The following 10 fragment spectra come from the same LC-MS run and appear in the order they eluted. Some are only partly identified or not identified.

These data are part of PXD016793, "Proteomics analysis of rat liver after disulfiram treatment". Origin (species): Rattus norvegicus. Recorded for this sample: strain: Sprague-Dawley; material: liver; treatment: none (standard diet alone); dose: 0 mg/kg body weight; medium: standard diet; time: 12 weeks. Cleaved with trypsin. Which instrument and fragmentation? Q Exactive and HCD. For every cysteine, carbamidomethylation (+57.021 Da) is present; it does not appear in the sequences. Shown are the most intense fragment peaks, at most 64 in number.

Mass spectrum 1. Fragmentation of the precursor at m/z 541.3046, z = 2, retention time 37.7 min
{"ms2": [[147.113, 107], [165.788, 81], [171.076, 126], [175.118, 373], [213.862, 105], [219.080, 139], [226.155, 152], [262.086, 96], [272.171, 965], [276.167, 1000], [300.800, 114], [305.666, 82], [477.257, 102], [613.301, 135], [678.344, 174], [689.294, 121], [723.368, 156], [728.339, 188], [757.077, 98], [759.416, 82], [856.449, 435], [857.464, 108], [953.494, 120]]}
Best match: unidentified

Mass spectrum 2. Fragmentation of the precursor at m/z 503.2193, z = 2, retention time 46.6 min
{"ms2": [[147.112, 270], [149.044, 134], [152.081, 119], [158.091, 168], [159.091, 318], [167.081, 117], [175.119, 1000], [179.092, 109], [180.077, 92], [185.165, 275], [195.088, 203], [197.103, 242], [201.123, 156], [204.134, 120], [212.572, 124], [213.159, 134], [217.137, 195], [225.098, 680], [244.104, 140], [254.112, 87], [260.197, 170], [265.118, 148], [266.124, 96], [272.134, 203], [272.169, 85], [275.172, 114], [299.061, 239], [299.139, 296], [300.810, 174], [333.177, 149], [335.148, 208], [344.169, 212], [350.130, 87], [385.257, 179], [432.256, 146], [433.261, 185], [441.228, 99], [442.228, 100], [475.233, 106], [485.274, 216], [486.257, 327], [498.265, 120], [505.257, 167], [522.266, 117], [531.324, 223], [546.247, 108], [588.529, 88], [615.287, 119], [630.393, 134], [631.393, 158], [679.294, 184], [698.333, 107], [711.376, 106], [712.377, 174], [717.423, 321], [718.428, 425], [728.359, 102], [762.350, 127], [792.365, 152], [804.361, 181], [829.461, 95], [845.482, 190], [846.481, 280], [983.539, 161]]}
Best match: not identified

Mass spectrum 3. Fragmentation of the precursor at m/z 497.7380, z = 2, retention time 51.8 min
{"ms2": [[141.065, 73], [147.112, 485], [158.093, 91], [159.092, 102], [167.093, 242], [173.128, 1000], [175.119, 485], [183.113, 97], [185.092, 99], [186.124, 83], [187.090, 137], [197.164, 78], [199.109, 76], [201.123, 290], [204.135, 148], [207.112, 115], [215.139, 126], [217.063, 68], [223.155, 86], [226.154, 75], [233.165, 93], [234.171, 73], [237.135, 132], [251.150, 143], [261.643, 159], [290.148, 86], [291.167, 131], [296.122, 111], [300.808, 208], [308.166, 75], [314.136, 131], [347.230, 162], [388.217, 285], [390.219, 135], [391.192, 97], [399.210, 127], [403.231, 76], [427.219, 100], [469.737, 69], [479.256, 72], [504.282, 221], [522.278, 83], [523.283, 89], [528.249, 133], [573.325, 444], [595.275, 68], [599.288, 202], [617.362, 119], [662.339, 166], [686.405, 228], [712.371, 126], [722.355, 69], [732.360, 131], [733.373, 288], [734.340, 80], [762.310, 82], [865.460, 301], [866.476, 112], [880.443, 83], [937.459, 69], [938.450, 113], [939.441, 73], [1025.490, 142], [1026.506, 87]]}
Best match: unknown

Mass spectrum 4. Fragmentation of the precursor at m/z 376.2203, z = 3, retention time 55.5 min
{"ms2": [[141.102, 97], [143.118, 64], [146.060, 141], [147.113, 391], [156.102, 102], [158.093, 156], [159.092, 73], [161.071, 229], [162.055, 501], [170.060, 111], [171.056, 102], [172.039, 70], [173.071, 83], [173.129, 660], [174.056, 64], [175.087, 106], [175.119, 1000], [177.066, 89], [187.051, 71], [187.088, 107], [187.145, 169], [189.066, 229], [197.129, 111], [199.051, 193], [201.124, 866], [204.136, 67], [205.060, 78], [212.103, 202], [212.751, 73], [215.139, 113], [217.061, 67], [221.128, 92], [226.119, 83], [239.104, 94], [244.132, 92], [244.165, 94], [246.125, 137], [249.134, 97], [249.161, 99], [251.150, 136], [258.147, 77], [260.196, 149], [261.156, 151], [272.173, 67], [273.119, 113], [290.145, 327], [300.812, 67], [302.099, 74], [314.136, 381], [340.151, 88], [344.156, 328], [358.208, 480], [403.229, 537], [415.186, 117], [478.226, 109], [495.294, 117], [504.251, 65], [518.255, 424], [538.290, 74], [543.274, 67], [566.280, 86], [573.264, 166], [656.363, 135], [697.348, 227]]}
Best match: LKDEGLLPNK 70%
Assignments:
y1+ 147.11
y2-NH3+ 244.13
y2+ 261.16
y3+ 358.21
b5+ 543.27
b6+ 656.36

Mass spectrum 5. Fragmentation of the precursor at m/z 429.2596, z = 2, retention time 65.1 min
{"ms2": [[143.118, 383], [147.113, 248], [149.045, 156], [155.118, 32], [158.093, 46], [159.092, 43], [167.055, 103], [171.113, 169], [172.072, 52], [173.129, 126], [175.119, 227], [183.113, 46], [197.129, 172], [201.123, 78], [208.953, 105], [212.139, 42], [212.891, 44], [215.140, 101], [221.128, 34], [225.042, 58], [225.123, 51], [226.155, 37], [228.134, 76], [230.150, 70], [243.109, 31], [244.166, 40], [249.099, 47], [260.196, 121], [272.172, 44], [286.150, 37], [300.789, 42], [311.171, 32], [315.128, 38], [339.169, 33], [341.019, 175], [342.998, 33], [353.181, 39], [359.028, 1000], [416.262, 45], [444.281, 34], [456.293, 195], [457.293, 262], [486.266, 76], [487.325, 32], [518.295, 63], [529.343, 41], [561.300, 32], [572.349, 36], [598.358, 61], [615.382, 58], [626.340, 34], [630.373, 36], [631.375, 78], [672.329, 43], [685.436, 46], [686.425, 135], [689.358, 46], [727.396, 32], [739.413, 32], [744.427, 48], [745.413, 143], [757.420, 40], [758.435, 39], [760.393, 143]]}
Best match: none found

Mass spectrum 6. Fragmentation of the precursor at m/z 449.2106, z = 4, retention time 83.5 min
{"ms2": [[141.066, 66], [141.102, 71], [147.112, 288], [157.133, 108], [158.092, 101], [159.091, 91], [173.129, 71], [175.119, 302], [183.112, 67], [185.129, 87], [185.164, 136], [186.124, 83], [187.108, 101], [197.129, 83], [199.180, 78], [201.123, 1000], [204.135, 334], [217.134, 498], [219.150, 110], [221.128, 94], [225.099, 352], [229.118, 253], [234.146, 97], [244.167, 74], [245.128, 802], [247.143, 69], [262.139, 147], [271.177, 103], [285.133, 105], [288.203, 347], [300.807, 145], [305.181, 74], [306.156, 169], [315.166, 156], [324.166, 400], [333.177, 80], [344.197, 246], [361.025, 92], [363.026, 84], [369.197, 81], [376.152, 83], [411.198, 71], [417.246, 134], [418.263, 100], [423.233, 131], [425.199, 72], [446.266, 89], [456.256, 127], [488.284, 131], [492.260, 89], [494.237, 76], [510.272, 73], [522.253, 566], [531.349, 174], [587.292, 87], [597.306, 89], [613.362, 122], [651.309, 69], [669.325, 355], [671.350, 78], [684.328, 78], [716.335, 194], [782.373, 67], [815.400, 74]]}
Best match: no reliable match

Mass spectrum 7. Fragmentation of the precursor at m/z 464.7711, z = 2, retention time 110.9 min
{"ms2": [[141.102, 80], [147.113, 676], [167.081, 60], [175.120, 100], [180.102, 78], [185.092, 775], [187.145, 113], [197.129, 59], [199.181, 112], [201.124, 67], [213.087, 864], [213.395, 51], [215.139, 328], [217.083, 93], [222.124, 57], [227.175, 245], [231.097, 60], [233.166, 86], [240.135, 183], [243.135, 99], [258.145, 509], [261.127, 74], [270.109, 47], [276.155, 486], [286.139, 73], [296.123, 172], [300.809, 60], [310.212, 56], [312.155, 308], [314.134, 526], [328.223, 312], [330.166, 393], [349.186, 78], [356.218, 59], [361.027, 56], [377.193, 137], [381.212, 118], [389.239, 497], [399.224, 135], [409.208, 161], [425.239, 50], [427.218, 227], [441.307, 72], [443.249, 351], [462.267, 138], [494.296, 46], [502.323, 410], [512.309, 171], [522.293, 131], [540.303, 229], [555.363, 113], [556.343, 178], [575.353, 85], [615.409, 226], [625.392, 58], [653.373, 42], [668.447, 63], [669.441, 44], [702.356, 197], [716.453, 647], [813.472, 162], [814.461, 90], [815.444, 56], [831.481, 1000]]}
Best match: PSEILEIK 90%
Assignments:
y1+ 147.11
b2-H2O+ 167.08
b2+ 185.09
internal IL-CO 199.18
internal EI-CO 215.14
internal SE 217.08
internal IL 227.18
internal EI 243.14
a3+ 286.14
b3-H2O+ 296.12
internal SEI-H2O 312.16
b3+ 314.13
internal SEI 330.17
internal EIL 356.22
y3+ 389.24
a4+ 399.22
b4-H2O+ 409.21
b4+ 427.22
internal SEIL 443.25
y4+ 502.32
a5+ 512.31
b5-H2O+ 522.29
b5+ 540.30
y5+ 615.41
y7-H2O+ 813.47
y7-NH3+ 814.46
y7+ 831.48

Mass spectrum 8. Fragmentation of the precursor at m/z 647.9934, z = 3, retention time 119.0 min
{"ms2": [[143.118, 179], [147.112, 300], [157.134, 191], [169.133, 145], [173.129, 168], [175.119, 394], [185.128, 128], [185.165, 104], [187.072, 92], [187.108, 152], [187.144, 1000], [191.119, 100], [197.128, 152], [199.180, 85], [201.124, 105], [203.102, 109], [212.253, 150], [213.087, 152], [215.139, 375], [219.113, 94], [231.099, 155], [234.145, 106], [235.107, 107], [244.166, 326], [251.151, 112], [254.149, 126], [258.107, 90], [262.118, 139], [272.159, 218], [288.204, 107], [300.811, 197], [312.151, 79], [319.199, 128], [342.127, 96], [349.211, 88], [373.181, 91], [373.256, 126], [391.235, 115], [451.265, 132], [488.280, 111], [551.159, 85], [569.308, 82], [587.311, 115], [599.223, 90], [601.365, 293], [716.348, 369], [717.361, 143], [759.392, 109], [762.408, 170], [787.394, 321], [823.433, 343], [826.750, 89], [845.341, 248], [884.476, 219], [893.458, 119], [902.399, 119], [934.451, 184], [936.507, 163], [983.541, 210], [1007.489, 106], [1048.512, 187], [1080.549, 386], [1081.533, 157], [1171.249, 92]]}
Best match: no reliable match

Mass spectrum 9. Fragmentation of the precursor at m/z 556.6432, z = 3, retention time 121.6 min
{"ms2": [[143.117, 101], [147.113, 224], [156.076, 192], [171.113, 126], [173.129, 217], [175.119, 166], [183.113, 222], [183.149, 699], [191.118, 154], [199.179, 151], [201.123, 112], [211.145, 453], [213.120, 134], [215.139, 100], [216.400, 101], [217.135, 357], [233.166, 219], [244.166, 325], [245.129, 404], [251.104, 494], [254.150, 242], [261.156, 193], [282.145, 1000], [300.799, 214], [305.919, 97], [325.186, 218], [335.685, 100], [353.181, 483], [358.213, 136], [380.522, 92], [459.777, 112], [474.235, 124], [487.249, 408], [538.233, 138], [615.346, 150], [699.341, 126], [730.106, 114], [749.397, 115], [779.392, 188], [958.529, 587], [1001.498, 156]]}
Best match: not identified

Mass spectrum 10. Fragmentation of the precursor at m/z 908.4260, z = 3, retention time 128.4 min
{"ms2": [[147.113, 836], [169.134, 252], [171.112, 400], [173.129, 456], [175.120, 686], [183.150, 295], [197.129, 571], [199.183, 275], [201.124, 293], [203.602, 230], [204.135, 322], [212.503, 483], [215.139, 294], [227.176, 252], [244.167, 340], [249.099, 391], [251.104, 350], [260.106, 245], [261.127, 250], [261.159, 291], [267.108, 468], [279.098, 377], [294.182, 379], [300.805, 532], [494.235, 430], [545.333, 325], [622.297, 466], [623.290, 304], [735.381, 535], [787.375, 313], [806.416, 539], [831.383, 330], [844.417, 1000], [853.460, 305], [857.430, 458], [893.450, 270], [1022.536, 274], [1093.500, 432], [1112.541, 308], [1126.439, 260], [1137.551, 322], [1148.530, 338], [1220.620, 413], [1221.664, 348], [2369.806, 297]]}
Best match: unidentified